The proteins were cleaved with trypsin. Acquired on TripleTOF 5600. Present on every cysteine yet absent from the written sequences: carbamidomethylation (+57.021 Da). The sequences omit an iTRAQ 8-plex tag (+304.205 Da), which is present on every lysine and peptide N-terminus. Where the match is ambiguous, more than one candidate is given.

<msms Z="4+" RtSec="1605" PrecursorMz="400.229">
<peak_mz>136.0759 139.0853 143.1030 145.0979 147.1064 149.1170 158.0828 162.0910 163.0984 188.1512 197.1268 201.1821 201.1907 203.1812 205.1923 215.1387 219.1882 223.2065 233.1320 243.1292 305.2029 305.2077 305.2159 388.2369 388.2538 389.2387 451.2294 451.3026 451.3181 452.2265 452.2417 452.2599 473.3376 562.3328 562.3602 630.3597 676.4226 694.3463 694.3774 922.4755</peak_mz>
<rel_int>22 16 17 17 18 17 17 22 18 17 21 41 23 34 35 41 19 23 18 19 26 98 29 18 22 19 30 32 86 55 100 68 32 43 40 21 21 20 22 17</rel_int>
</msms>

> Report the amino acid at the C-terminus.
Lysine, K.

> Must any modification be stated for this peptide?
Yes. Reportable: oxidation on M1.

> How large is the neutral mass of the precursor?
(m/z − 1.00728) × 4 = 1596.887 Da.

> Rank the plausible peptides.
1) M(ox)LELDPQK, 98%

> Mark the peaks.
305.2077 cleaved tag
451.3181 y1
452.2417 b1
676.4226 y3
694.3774 b3
922.4755 b5

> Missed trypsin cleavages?
No missed sites.